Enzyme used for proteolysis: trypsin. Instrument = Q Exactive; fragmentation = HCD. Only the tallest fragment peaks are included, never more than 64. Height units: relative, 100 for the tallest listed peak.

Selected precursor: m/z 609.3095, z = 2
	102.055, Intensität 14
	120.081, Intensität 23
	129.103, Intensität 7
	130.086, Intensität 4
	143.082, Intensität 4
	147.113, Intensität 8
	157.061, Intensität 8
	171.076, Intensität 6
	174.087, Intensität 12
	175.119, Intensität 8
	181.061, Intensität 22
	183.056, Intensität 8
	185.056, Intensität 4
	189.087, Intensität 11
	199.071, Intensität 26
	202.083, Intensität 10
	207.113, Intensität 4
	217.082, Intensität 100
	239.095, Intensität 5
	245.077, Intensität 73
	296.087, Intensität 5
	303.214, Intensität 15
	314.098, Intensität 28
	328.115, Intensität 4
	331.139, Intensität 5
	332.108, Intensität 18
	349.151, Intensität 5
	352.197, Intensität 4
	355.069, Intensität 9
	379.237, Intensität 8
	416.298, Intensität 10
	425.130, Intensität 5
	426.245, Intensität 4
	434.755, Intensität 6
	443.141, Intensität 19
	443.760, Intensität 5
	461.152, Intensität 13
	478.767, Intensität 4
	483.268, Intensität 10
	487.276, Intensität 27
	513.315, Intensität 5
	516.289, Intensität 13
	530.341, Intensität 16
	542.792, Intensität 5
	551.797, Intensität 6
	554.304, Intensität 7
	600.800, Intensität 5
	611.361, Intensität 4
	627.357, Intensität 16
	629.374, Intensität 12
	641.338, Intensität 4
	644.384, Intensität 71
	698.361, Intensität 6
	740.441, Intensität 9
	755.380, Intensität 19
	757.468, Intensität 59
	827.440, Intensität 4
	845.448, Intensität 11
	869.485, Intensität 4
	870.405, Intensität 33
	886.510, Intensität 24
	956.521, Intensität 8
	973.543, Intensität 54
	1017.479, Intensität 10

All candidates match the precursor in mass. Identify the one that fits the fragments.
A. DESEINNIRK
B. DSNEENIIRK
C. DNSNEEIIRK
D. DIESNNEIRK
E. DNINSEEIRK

A (DESEINNIRK). Matched ions (b and y): 15 for A, 4 for B, 4 for C, 4 for D and 4 for E.

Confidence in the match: 99%
Matched peaks:
* 217.082 = a2
* 245.077 = b2
* 644.384 = y5
* 757.468 = y6
* 973.543 = y8
* 314.098 = b3-H2O
* 487.276 = y8 2+
* 886.510 = y7
* 443.141 = b4-H2O
* 332.108 = b3
* 530.341 = y4
* 627.357 = y5-NH3
* 303.214 = y2
* 102.055 = imm E
* 461.152 = b4
* 416.298 = y3
* 740.441 = y6-NH3
* 956.521 = y8-NH3
* 379.237 = y6 2+
* 147.113 = y1
* 129.103 = y1-H2O
* 551.797 = y9 2+
* 434.755 = y7-H2O 2+
* 443.760 = y7 2+
* 542.792 = y9-H2O 2+
* 513.315 = y4-NH3
* 600.800 = prec-NH3 2+
* 869.485 = y7-NH3
* 130.086 = y1-NH3